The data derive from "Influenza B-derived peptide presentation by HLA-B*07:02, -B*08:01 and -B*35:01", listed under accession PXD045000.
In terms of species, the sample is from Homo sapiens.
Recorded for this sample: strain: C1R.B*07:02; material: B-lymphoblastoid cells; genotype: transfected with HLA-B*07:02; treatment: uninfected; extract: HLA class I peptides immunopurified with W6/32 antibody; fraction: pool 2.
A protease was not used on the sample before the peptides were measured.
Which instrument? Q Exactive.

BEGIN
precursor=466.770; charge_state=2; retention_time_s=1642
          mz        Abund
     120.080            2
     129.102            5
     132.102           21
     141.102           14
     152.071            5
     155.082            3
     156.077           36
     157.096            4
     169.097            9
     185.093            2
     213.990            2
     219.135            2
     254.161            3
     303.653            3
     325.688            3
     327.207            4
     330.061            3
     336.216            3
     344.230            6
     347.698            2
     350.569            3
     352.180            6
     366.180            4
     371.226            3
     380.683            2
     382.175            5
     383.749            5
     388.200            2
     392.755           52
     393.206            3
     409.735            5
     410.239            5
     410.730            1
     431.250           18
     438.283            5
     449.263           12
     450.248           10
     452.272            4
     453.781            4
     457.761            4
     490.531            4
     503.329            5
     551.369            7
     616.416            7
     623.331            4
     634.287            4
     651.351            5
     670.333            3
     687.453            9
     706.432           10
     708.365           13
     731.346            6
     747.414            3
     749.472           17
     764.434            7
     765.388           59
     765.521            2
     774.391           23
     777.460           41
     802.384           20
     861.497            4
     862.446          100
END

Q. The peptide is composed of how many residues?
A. 8 residues in total.

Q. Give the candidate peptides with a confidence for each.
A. {"APIRLPEH": 0.99}

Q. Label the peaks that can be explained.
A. 141.10 a2, 156.08 y1, 169.10 b2, 382.18 y3, 431.25 y7++, 438.28 b4, 457.76 precursor-H2O++, 551.37 b5, 651.35 y5, 747.41 y6-NH3, 749.47 a7, 764.43 y6, 777.46 b7, 861.50 y7

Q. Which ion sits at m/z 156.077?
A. m/z 156.077 represents y1, namely the last residue (H), charge 1+.